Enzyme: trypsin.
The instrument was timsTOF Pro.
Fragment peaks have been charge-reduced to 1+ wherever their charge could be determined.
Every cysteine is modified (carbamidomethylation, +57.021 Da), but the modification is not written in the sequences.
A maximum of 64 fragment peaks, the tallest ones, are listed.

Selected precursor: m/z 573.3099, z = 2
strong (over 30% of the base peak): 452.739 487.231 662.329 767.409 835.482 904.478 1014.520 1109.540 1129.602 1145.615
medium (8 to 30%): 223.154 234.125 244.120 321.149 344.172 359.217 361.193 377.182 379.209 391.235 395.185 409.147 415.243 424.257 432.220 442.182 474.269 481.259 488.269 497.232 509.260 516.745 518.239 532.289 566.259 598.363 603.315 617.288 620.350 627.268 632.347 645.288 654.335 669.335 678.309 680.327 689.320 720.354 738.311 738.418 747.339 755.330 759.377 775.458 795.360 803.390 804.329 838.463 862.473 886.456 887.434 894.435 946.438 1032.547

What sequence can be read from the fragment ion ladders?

The neutral mass calculated from the precursor m/z 573.3099 and charge 2+ is 1144.605 Da.

The y ions, taken from the C-terminus, build up from water plus a proton (19.018):
y? 391.235: +372.217 = a gap, left open
y? 620.350: +229.115 = a mass that would fit Q + T
y? 767.409: +147.059 = F
y? 904.478: +137.069 = H
y? 1032.547: +128.069 = Q
Remainder from the last y ion to MH+: 113.07 = L/I

b-ion series, N-terminus onward, starting at 1.007 (a proton):
b? 379.209: +378.202 = a gap, left open
b? 654.335: +275.126 = a mass that would fit F + Q, or K + M(+15.99)

The complement of y 620.350 lies 128.07 from b 654.335: Q
The complement of y 391.235 lies 101.05 from b 654.335: T

These singly charged ions give only part of the sequence: LQHFQT<gap 372.217>. L = Leu or Ile.

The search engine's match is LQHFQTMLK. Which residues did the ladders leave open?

372.217: MLK, 372.220 by calculation
Its calculated mass is 1144.606 Da, and the precursor gives 1144.605.

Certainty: near certain
Matched peaks:
m/z 767.409: y6+
m/z 904.478: y7+
m/z 452.739: y7++
m/z 1014.520: y8-H2O+
m/z 1145.615: parent+
m/z 886.456: y7-H2O+
m/z 603.315: y5-NH3+
m/z 620.350: y5+
m/z 377.182: FQT internal
m/z 391.235: y3+
m/z 361.193: b3-H2O+
m/z 474.269: y4-H2O+
m/z 887.434: y7-NH3+
m/z 654.335: b5+
m/z 509.260: b4-NH3+
m/z 379.209: b3+
m/z 1032.547: y8+